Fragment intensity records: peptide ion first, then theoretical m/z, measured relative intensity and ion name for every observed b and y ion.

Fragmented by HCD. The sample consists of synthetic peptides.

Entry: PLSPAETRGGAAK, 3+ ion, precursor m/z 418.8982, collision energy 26
* 147.113 -> 70 "y1";
* 211.144 -> 164 "b2";
* 218.150 -> 20 "y2";
* 280.169 -> 8 "y6^2";
* 289.187 -> 3 "y3";
* 298.176 -> 93 "b3";
* 330.693 -> 106 "y7^2";
* 395.214 -> 10 "y8^2";
* 403.230 -> 12 "y5";
* 426.732 -> 3 "b8^2";
* 430.733 -> 33 "y9^2";
* 479.259 -> 619 "y10^2";
* 483.754 -> 3 "b10^2";
* 519.272 -> 16 "b11^2";
* 522.775 -> 999 "y11^2";
* 554.791 -> 18 "b12^2";
* 559.331 -> 4 "y6";
* 579.317 -> 218 "y12^2";
* 595.309 -> 11 "b6";
* 660.379 -> 35 "y7";
* 789.421 -> 40 "y8";
* 860.458 -> 65 "y9";
* 957.511 -> 37 "y10"

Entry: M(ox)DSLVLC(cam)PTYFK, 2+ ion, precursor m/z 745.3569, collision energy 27
* 147.113 -> 48 "y1";
* 263.070 -> 642 "b2";
* 294.181 -> 113 "y2";
* 350.102 -> 367 "b3";
* 457.245 -> 69 "y3";
* 463.186 -> 275 "b4";
* 558.292 -> 26 "y4";
* 562.254 -> 249 "b5";
* 655.345 -> 511 "y5";
* 675.338 -> 66 "b6";
* 815.376 -> 539 "y6";
* 835.369 -> 32 "b7";
* 928.460 -> 999 "y7";
* 1027.528 -> 670 "y8";
* 1033.469 -> 4 "b9";
* 1140.612 -> 240 "y9";
* 1196.533 -> 9 "b10";
* 1227.644 -> 206 "y10";
* 1342.671 -> 48 "y11"

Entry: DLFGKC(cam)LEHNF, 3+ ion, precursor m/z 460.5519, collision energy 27
* 166.086 -> 539 "y1";
* 229.118 -> 313 "b2";
* 280.129 -> 67 "y2";
* 417.188 -> 76 "y3";
* 474.224 -> 72 "y7^2";
* 502.735 -> 418 "y8^2";
* 546.231 -> 38 "y4";
* 561.303 -> 44 "b5";
* 576.269 -> 999 "y9^2";
* 819.345 -> 114 "y6"

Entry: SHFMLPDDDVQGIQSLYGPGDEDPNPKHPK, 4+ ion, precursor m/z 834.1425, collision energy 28
* 147.113 -> 128 "y1";
* 225.098 -> 360 "b2";
* 244.166 -> 737 "y2";
* 372.167 -> 381 "b3";
* 381.224 -> 308 "y3";
* 409.238 -> 173 "y7^2";
* 503.207 -> 572 "b4";
* 579.250 -> 88 "b10^2";
* 606.372 -> 245 "y5";
* 616.291 -> 999 "b5";
* 617.297 -> 474 "y11^2";
* 643.280 -> 111 "b11^2";
* 665.823 -> 576 "y12^2";
* 671.790 -> 401 "b12^2";
* 694.334 -> 880 "y13^2";
* 775.865 -> 860 "y14^2";
* 817.468 -> 800 "y7";
* 832.407 -> 260 "y15^2";
* 874.409 -> 69 "y24^3";
* 875.923 -> 431 "y16^2";
* 939.953 -> 217 "y17^2";
* 996.495 -> 131 "y18^2";
* 1025.005 -> 274 "y19^2";
* 1058.425 -> 661 "b9";
* 1061.537 -> 201 "y9";
* 1089.035 -> 119 "y20^2";
* 1157.493 -> 282 "b10";
* 1233.586 -> 70 "y11";
* 1285.552 -> 178 "b11";
* 1330.639 -> 187 "y12";
* 1342.573 -> 345 "b12";
* 1387.660 -> 189 "y13";
* 1455.657 -> 80 "b13";
* 1550.723 -> 92 "y14"

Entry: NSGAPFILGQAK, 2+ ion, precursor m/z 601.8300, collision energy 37
* 147.113 -> 88 "y1";
* 202.082 -> 999 "b2";
* 218.150 -> 96 "y2";
* 259.104 -> 734 "b3";
* 330.141 -> 116 "b4";
* 346.208 -> 76 "y3";
* 403.230 -> 463 "y4";
* 437.263 -> 155 "y8^2";
* 516.314 -> 458 "y5";
* 629.398 -> 333 "y6";
* 776.466 -> 185 "y7";
* 873.519 -> 737 "y8";
* 944.556 -> 28 "y9";
* 1001.578 -> 97 "y10"

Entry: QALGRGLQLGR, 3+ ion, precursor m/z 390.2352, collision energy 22
* 173.116 -> 23 "y3^2";
* 175.119 -> 25 "y1";
* 200.103 -> 49 "b2";
* 232.140 -> 159 "y2";
* 237.145 -> 27 "y4^2";
* 293.687 -> 5 "y5^2";
* 313.187 -> 36 "b3";
* 345.224 -> 374 "y3";
* 348.711 -> 16 "b7^2";
* 400.248 -> 54 "y7^2";
* 428.759 -> 999 "y8^2";
* 473.283 -> 296 "y4";
* 485.301 -> 859 "y9^2";
* 497.793 -> 10 "b10^2";
* 520.820 -> 290 "y10^2";
* 526.310 -> 4 "b5";
* 586.367 -> 7 "y5";
* 643.389 -> 26 "y6";
* 696.415 -> 27 "b7"

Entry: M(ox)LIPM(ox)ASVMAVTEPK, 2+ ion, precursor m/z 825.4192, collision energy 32
* 147.113 -> 46 "y1";
* 244.166 -> 242 "y2";
* 261.127 -> 651 "b2";
* 374.211 -> 999 "b3";
* 474.256 -> 39 "y4";
* 573.324 -> 23 "y5";
* 638.817 -> 497 "y12^2";
* 644.361 -> 81 "y6";
* 695.359 -> 27 "y13^2";
* 775.402 -> 131 "y7";
* 875.437 -> 25 "b8";
* 961.502 -> 110 "y9";
* 1032.539 -> 153 "y10";
* 1276.628 -> 555 "y12";
* 1277.630 -> 151 "b12"

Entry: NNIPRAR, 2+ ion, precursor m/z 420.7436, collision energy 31
* 175.119 -> 305 "y1";
* 229.093 -> 999 "b2";
* 246.156 -> 54 "y2";
* 250.159 -> 245 "y4^2";
* 306.701 -> 185 "y5^2";
* 342.177 -> 132 "b3";
* 363.722 -> 126 "y6^2";
* 499.310 -> 441 "y4";
* 612.394 -> 88 "y5";
* 666.368 -> 47 "b6"